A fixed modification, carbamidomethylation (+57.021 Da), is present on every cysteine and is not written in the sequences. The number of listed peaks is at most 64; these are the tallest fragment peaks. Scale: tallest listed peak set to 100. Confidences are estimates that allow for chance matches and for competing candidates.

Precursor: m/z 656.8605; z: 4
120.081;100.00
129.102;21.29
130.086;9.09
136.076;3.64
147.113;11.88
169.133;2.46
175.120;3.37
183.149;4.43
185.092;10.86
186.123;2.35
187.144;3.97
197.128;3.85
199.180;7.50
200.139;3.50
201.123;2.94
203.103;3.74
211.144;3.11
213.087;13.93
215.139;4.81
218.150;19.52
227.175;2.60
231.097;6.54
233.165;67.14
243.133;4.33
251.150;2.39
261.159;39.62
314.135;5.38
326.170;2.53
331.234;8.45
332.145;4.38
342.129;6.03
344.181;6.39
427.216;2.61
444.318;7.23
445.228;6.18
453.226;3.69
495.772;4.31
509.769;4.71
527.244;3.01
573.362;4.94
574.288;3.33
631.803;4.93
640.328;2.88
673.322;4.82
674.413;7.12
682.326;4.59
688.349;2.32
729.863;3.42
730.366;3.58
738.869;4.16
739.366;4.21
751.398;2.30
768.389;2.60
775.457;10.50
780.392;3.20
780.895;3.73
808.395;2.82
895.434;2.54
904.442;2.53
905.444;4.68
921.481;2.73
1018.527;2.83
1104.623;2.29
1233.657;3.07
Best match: FLLPDEGKLQHLEDTLTTELIAK
Est. probability: 90%
Elemental formula: C119H194N28O38
Calculated monoisotopic mass: 2623.4109 Da
Error: +0.8 ppm
Share of listed intensity explained: 83%
Bonds covered: 10 of 22
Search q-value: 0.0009
Measured neutral mass: 2623.413 Da
Order not shown by the fragments: F1-L2, L3-L12, D14-L16
Peak assignments: 147.11 y1, 218.15 y2, 331.23 y3, 444.32 y4, 573.36 y5, 674.41 y6, 775.46 y7, 1104.62 y10, 1233.66 y11, 261.16 b2, 129.10 y1-18, 130.09 y1-17, 200.14 y2-18, 201.12 y2-17, 233.17 a2, 183.15 LP-28 internal, 185.09 PD-28 internal, 186.12 GK internal, 187.14 TL-28 internal, 197.13 TL-18 internal, 199.18 LL-28 internal, 203.10 TT internal, 211.14 LP internal, 213.09 PD internal, 215.14 TL internal, 227.18 LL internal, 231.10 TE internal, 243.13 LE internal, 251.15 HL internal, 314.14 TTE-18 internal, 326.17 LPD internal, 332.15 TTE internal, 342.13 PDE internal, 344.18 TEL internal, 445.23 LTTE internal, 527.24 PDEGK internal, 640.33 PDEGKL internal, 120.08 immonium F

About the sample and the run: The digesting enzyme was trypsin. Which instrument? Q Exactive.